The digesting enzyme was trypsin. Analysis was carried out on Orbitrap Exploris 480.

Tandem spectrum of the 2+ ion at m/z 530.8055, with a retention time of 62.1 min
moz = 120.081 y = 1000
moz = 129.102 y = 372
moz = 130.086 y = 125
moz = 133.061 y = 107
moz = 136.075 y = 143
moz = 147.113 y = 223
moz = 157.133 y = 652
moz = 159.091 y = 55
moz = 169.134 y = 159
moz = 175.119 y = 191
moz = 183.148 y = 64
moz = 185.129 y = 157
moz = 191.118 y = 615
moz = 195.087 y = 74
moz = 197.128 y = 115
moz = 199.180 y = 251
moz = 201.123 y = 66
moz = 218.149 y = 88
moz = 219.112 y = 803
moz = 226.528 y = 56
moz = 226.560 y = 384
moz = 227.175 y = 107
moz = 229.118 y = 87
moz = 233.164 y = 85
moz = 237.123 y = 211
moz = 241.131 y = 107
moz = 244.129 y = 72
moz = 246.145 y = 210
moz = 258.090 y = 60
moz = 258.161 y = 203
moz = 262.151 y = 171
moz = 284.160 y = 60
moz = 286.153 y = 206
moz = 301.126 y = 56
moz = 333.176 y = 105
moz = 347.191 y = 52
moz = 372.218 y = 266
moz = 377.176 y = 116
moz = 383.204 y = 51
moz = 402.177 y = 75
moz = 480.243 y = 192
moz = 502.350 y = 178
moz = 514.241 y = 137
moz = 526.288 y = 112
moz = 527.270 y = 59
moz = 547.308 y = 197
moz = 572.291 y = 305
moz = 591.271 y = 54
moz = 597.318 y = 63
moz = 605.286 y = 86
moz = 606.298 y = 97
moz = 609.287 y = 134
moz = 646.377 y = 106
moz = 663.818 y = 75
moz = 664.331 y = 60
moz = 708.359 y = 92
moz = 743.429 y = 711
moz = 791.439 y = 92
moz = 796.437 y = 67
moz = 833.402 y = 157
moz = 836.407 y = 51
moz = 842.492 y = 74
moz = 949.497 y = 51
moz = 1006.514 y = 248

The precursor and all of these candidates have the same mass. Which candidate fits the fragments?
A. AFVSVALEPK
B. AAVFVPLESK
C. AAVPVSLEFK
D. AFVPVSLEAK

Best fit: D

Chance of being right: 99%
Peak annotations: imm F = 120.08, y1-H2O = 129.10, y1-NH3 = 130.09, y1 = 147.11, a2 = 191.12, y2-NH3 = 201.12, y2 = 218.15, b2 = 219.11, int PVS = 284.16, y3 = 347.19, y7 2+ = 372.22, int PVSLE = 526.29, y5 = 547.31, y6 = 646.38, y7 = 743.43, y8 = 842.49